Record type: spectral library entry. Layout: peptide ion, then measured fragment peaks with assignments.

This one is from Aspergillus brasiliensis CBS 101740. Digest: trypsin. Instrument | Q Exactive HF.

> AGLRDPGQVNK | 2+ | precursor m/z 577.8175
(84.081, 19.0) (Imm-K-NH3)
(91.058, 13.8)
(101.071, 6.3) (a2)
(107.728, 7.1)
(108.922, 6.4)
(129.102, 58.5) (y1-H2O)
(130.086, 14.2) (y1-NH3)
(147.113, 28.2) (y1)
(167.055, 12.5)
(175.118, 7.9)
(209.091, 8.3)
(214.119, 6.5) (internal VN)
(221.084, 11.7)
(226.118, 22.2)
(239.095, 41.1)
(244.128, 15.8) (y2-NH3)
(245.135, 6.3)
(261.156, 41.1) (y2)
(283.138, 7.4) (internal PGQ)
(285.009, 27.4)
(286.007, 6.8)
(299.063, 26.8)
(302.622, 9.9)
(342.692, 8.2)
(355.069, 100.0)
(360.226, 7.4) (y3)
(384.207, 6.7)
(398.207, 9.0) (b8++)
(415.034, 9.3)
(513.279, 52.8) (b5)
(569.299, 7.7) (precursor-NH3++)
(625.337, 6.4) (y6-NH3)
(642.359, 28.6) (y6)
(643.350, 8.4)
(667.349, 12.6) (b7)
(795.408, 51.7) (b8)
(866.479, 31.5) (a9)
(894.480, 28.0) (b9)
(1008.514, 12.5) (b10)
(1009.508, 14.5)
Estimated confidence: confident, 99%

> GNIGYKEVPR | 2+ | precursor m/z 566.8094
(82.233, 6.1)
(84.081, 25.5) (Imm-K-NH3)
(86.097, 80.4) (Imm-L/I)
(86.248, 8.6)
(96.099, 8.0)
(107.739, 10.2)
(127.050, 12.2)
(129.102, 44.1)
(129.745, 6.6)
(136.075, 13.2) (Imm-Y)
(138.379, 6.4)
(147.113, 17.6)
(155.044, 8.3) (b2-NH3)
(172.071, 81.1) (b2)
(175.118, 13.2) (y1)
(199.180, 12.0)
(207.107, 6.6)
(229.114, 6.8)
(240.133, 11.8)
(243.129, 6.7)
(257.160, 11.4) (a3)
(272.172, 28.7) (y2)
(275.206, 7.6)
(285.154, 8.3) (b3)
(314.690, 10.4) (y5++)
(325.149, 8.1) (b4-NH3)
(342.176, 7.8) (b4)
(371.240, 18.9) (y3)
(424.733, 23.5) (y7++)
(481.276, 33.4) (y8++)
(500.282, 41.0) (y4)
(529.785, 7.0) (y9-NH3++)
(538.291, 8.6) (y9++)
(557.800, 9.9) (precursor-H2O++)
(558.292, 7.9) (precursor-NH3++)
(628.375, 43.0) (y5)
(791.435, 20.6) (y6)
(848.460, 100.0) (y7)
(890.456, 6.9)
(961.540, 13.4) (y8)
Estimated confidence: confident, 99%

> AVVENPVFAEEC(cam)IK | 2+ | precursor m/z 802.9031
(120.081, 5.1) (Imm-F)
(121.622, 4.6)
(143.118, 31.3) (a2)
(169.132, 11.5) (internal PV-CO)
(171.112, 62.1) (b2)
(197.128, 9.3) (internal PV)
(201.122, 8.9) (internal VE-CO)
(214.162, 6.4)
(225.159, 7.6)
(229.118, 21.3) (internal VE)
(244.092, 12.2) (internal EN)
(270.179, 25.4) (b3)
(311.171, 7.4) (internal NPV)
(343.160, 16.1) (internal VEN)
(345.000, 4.7)
(369.177, 5.9)
(371.228, 7.2) (a4)
(397.172, 5.1)
(399.222, 9.8) (b4)
(414.783, 4.6)
(420.225, 14.3) (y3)
(544.271, 8.0) (internal PVFAE)
(546.769, 10.5) (y9++)
(549.264, 11.2) (y4)
(673.315, 7.8) (internal PVFAEE)
(678.306, 16.1) (y5)
(749.347, 23.4) (y6)
(750.360, 6.3)
(833.347, 6.1)
(896.418, 50.4) (y7)
(909.803, 4.6)
(995.475, 16.9) (y8)
(1092.536, 100.0) (y9)
(1206.589, 23.2) (y10)
(1207.576, 5.1)
(1317.587, 5.5) (y11-H2O)
(1318.574, 5.3) (y11-NH3)
(1335.606, 14.2) (y11)
(1434.678, 9.7) (y12)
(1611.596, 4.5)
Estimated confidence: confident, 99%